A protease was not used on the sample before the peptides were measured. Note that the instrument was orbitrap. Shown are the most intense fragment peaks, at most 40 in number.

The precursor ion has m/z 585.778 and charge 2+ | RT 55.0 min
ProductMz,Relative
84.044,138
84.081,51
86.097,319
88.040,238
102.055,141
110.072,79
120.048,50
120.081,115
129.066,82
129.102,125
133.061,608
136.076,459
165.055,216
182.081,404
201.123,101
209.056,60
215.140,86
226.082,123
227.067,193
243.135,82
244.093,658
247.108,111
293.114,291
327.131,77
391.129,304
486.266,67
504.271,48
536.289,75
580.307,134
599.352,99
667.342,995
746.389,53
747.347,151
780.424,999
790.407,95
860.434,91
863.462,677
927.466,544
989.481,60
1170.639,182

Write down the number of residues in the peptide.
It contains 9 residues.

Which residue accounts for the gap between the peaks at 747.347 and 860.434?
The residue mass of leucine or isoleucine (L/I) is 113.084, which matches the gap of 113.087.

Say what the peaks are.
182.081 [y1], 580.307 [y4], 667.342 [y5], 780.424 [y6], 927.466 [y7], 244.093 [b2], 391.129 [b3], 747.347 [b6], 860.434 [b7], 989.481 [b8], 293.114 [y2-H2O], 863.462 [y7-CH4SO], 226.082 [b2-H2O], 227.067 [b2-NH3], 327.131 [b3-CH4SO], 88.040 [a1], 201.123 [internal-IS], 215.140 [internal-IE-CO], 243.135 [internal-IE], 486.266 [internal-SRIE], 84.044 [immonium E-H2O], 86.097 [immonium L/I], 102.055 [immonium E], 136.076 [immonium Y]

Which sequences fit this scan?
DQM[+15.9949]ISRIEY, 99%

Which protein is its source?
Casein kinase I isoform delta (CSNK1D, P48730), residues 110 to 118 (not unique: other genes encoding it, 3).

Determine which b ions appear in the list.
b2, b3, b6, b7 and b8.

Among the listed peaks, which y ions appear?
y1, y4, y5, y6 and y7.

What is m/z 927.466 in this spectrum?
At m/z 927.466 the ion is y7, which denotes the last 7 residues (MISRIEY), charge 1+.